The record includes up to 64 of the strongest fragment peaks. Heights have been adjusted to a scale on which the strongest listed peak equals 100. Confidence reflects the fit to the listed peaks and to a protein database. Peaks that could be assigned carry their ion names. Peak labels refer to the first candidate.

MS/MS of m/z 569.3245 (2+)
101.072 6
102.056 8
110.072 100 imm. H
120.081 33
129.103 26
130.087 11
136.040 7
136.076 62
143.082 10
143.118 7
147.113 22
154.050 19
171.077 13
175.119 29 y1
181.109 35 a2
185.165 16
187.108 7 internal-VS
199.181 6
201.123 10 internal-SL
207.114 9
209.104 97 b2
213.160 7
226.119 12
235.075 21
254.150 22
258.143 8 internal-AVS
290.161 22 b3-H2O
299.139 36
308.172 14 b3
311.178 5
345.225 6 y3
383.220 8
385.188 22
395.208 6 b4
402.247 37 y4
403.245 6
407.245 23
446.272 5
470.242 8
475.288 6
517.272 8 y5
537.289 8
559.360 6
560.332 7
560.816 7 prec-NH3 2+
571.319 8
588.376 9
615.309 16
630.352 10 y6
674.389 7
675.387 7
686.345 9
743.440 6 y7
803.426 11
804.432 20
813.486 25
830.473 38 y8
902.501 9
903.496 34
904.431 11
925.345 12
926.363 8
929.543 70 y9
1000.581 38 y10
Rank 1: HAVSLLDGGLR
Chance of being right: 99%
Modifications: none
Mass error: +3.7 ppm
Explained intensity: 46%
Bonds covered: 9 of 10
Species: Homo sapiens
Neutral mass: 1136.634 Da
Specificity: one end was not made by the enzyme

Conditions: The specimen is from Homo sapiens. Sample conditions: run type: pooled QC; method: Q Exactive HF-X, label-free data-dependent acquisition, unfractionated. Digest: trypsin. The spectra were recorded with HCD fragmentation.